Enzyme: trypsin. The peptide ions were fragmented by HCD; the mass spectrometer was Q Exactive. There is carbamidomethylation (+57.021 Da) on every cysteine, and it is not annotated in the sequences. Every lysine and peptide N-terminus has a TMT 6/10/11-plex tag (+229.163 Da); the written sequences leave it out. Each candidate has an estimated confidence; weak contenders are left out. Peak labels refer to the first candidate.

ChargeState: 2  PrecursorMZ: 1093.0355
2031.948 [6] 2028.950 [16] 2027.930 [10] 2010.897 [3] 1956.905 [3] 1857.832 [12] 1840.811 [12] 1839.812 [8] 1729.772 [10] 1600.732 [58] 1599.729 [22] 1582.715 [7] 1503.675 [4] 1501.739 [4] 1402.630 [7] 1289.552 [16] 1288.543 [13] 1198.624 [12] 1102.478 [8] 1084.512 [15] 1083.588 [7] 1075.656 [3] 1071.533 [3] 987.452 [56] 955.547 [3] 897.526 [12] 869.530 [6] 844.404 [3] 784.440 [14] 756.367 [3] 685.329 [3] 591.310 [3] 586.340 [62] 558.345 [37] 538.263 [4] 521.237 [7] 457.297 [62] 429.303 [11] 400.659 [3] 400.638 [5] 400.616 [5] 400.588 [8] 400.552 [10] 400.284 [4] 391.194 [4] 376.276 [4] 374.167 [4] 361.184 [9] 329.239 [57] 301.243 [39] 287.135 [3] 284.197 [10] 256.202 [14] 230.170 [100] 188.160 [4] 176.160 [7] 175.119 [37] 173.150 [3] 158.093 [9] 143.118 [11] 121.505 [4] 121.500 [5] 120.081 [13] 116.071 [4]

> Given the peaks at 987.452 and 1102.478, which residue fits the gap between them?
Peak-to-peak difference 115.026; matches aspartate (D), residue mass 115.027.

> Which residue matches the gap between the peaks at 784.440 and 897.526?
The residue matching the gap of 113.086 is leucine or isoleucine (L/I), residue mass 113.084.

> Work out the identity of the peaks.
{"y1 +R": 175.119, "y3 +SE": 391.194, "y4 +F": 538.263, "y5 +F": 685.329, "y6 +A": 756.367, "y9 +GSS": 987.452, "y10 +D": 1102.478, "y12 +GE": 1288.543, "y15 +PTL": 1599.729, "b1 +V": 329.239, "b2 +Q": 457.297, "b3 +E": 586.340, "b5 +PT": 784.440, "b6 +L": 897.526, "b8 +GE": 1083.588, "b9 +D": 1198.624, "y1-NH3": 158.093, "y2-NH3": 287.135, "y3-NH3": 374.167, "y4-NH3": 521.237, "y15-NH3": 1582.715, "y17-NH3": 1839.812, "a1": 301.243, "a2": 429.303, "a3": 558.345, "a6": 869.530, "prec-NH3(2+)": 1084.512, "F immonium": 120.081, "cleaved tag": 230.170, "y12 iso1": 1289.552, "y17-NH3 iso1": 1840.811}

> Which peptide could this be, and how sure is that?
{"VQEPTLGEDGSSAFFSER": "99%"}